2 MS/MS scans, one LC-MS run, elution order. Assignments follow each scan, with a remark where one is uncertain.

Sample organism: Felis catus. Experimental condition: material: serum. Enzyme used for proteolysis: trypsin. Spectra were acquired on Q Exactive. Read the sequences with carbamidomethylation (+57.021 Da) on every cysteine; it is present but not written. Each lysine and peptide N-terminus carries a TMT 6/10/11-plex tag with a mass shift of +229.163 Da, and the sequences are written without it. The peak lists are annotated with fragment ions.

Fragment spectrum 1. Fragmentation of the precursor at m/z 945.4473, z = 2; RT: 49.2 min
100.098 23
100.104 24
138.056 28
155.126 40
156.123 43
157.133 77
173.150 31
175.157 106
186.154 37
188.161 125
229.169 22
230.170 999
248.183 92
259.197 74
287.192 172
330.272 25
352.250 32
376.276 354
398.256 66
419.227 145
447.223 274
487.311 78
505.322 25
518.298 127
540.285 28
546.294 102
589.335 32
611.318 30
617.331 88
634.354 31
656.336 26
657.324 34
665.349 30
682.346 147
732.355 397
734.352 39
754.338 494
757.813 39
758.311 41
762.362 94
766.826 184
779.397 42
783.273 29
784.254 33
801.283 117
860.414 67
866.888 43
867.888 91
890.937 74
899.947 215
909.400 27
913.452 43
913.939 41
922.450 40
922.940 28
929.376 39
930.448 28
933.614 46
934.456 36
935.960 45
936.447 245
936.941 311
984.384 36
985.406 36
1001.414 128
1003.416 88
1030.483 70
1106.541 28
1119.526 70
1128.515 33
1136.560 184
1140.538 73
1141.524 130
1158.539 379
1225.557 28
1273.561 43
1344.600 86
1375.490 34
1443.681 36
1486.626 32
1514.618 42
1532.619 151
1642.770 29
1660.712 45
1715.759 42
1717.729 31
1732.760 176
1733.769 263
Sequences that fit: unknown

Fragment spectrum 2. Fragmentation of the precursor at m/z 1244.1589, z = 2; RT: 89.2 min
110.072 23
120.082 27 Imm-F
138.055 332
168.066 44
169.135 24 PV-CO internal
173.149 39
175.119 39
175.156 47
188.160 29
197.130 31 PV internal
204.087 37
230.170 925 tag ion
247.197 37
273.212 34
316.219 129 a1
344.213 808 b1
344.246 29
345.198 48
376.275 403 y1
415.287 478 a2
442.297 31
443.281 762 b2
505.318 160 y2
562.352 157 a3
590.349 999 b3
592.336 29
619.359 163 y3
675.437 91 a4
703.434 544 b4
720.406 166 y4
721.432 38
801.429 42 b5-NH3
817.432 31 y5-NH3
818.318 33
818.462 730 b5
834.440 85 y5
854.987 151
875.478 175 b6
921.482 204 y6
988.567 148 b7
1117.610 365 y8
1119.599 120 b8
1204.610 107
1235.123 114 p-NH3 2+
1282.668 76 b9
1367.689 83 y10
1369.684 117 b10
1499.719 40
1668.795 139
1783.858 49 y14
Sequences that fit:
  NVFIN(deam)GIMYSPVSNTNEK isolated at M+1 (probable)
PTMs: deamidation on N5 | Backbone bonds with an ion: 16 of 17